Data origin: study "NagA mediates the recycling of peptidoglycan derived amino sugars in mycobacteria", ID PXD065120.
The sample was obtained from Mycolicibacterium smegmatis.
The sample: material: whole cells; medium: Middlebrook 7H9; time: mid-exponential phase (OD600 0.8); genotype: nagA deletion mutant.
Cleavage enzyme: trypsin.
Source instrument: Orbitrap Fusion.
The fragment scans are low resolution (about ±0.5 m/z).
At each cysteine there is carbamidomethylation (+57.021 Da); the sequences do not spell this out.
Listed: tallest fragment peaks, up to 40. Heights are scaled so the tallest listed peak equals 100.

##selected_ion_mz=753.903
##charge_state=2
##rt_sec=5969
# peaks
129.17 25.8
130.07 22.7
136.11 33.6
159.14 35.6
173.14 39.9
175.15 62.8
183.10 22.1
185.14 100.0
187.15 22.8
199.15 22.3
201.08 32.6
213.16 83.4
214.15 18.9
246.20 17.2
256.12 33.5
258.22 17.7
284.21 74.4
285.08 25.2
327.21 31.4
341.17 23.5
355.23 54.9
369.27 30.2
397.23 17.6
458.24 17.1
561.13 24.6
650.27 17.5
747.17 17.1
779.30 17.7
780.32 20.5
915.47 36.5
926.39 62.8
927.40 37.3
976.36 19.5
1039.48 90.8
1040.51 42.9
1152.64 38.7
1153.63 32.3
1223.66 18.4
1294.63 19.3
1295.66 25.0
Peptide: VLAAILFEQTMDR
Estimated confidence: very strong
Formula: C67H111N17O20S; Monoisotopic mass: 1505.7912 Da; Intensity explained: 59%; Bonds covered: 8 of 12; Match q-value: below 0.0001; Organism: Mycolicibacterium smegmatis; Stretches of unproven order: V1-L2, Q9-D12
Peak assignments:
mz,ion
175.15,y1
185.14,a2
213.16,b2
256.12,a3
284.21,b3
327.21,a4
355.23,b4
650.27,y5
779.30,y6
926.39,y7
927.40,y7 M+1
1039.48,y8
1040.51,y8 M+1
1152.64,y9
1153.63,y9 M+1
1223.66,y10
1294.63,y11